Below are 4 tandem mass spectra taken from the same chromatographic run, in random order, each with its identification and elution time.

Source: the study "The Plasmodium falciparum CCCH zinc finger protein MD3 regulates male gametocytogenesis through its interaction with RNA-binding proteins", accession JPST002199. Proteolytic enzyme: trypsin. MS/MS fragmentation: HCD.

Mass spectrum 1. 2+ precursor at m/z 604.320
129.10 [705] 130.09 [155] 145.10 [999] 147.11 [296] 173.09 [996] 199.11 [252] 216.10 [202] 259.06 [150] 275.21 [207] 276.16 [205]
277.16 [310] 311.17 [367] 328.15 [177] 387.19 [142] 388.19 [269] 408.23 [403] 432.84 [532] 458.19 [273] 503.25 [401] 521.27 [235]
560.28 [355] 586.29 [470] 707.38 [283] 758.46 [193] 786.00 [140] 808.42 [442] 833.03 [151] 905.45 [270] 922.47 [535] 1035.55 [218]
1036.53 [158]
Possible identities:
1) TALNTSVDMKK (prob. 99%)
Interpreted peaks: 129.10 = y_1-H2O+, 130.09 = y_1-NH3+, 145.10 = a_2+, 147.11 = y_1+, 173.09 = b_2+, 216.10 = internal-NT, 275.21 = y_2+, 521.27 = y_4+, 707.38 = y_6+, 808.42 = y_7+, 905.45 = y_8-NH3+, 922.47 = y_8+, 1035.55 = y_9+
Retention time: 19.2 min

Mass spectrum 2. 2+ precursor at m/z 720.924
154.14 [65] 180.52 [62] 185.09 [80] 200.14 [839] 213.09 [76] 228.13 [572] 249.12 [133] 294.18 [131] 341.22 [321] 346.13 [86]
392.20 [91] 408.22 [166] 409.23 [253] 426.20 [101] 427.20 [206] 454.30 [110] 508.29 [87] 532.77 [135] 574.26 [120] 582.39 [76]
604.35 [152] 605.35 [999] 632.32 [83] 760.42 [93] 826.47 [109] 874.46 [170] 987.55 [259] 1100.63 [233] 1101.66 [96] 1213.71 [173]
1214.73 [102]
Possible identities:
1) NIIIINKEDIQK (prob. 99%)
Interpreted peaks: 200.14 = a_2+, 228.13 = b_2+, 341.22 = b_3+, 454.30 = b_4+, 632.32 = y_5+, 760.42 = y_6+, 874.46 = y_7+, 987.55 = y_8+, 1100.63 = y_9+, 1213.71 = y_10+
Retention time: 26.9 min

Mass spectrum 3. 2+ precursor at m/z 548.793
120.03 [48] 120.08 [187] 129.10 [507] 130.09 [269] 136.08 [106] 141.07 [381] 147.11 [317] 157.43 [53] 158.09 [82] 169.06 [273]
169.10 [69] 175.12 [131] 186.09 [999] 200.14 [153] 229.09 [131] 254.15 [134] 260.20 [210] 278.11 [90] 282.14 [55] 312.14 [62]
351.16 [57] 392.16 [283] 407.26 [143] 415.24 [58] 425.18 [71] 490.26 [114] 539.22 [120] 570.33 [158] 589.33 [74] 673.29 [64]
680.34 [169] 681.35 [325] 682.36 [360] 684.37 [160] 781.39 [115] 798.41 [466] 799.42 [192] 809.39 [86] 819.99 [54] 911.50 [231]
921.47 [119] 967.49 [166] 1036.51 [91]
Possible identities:
1) ANINNYFIK (prob. 99%)
Interpreted peaks: 120.08 = Imm-F, 129.10 = y_1-H2O+, 130.09 = y_1-NH3+, 136.08 = Imm-Y, 147.11 = y_1+, 158.09 = a_2+, 169.06 = b_2-NH3+, 186.09 = b_2+, 229.09 = internal-NN, 260.20 = y_2+, 278.11 = internal-NY, 282.14 = b_3-NH3+, 392.16 = internal-NNY, 407.26 = y_3+, 425.18 = internal-NYF, 539.22 = internal-NNYF, 570.33 = y_4+, 673.29 = b_6-NH3+, 684.37 = y_5+, 781.39 = y_6-NH3+, 798.41 = y_6+, 911.50 = y_7+
Retention time: 30.1 min

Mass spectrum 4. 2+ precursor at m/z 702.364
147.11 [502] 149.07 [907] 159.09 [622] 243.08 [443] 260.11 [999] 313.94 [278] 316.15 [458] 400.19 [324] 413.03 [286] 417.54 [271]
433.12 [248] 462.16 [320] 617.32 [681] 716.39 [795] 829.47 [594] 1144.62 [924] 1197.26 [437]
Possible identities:
1) MQSDIIVNQDLK (prob. 99%)
Interpreted peaks: 147.11 = y_1+, 243.08 = b_2-NH3+, 260.11 = b_2+, 316.15 = internal-SDI, 462.16 = b_4+, 617.32 = y_5+, 716.39 = y_6+, 829.47 = y_7+, 1144.62 = y_10+
Retention time: 28.6 min